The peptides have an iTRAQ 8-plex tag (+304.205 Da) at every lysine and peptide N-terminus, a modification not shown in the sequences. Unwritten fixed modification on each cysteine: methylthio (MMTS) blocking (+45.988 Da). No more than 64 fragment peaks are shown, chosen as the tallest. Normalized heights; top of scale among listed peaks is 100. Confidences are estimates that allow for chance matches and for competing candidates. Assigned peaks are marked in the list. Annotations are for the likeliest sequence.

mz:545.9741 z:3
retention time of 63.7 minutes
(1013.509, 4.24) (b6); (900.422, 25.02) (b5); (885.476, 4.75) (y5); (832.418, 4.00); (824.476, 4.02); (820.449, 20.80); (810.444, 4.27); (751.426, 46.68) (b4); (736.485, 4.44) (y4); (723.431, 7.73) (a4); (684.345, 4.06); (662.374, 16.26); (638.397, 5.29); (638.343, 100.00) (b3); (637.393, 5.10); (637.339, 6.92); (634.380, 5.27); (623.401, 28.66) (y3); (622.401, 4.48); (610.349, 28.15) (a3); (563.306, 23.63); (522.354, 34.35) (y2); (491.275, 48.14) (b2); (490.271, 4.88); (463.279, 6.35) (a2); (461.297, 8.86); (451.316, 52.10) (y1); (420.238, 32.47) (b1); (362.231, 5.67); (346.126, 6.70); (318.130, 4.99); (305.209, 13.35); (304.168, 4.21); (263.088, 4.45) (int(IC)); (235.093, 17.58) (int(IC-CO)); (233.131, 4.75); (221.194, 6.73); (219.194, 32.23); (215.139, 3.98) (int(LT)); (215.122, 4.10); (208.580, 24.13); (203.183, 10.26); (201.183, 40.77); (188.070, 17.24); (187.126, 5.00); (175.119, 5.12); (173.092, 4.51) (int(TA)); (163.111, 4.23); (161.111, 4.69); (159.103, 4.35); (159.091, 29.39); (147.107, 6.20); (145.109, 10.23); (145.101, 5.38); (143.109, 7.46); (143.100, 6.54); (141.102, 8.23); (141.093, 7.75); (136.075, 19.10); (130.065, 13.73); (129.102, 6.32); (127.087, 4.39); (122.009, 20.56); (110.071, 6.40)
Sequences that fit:
#1 DAFICLTAK (confidence 0.99)
Mods: only the fixed ones
Formula: C59[13C]14H122N16[15N]2O19S2
Matched intensity: 49%
Backbone bonds with an ion: 8 of 8
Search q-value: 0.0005
Order not shown by the fragments: none

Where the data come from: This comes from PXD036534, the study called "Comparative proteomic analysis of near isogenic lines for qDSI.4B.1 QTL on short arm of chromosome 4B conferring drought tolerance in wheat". Sample from Triticum aestivum. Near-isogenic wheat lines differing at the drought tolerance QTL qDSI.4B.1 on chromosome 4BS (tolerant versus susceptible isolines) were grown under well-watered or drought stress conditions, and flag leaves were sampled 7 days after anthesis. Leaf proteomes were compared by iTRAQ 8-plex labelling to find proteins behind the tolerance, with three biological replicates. Sample conditions: strain: near-isogenic line pair qDSI.4B.1-8; material: flag leaf; time: 7 days after anthesis; fraction: 8. The protein sample was treated with trypsin for digestion. For these measurements the instrument was Q Exactive HF.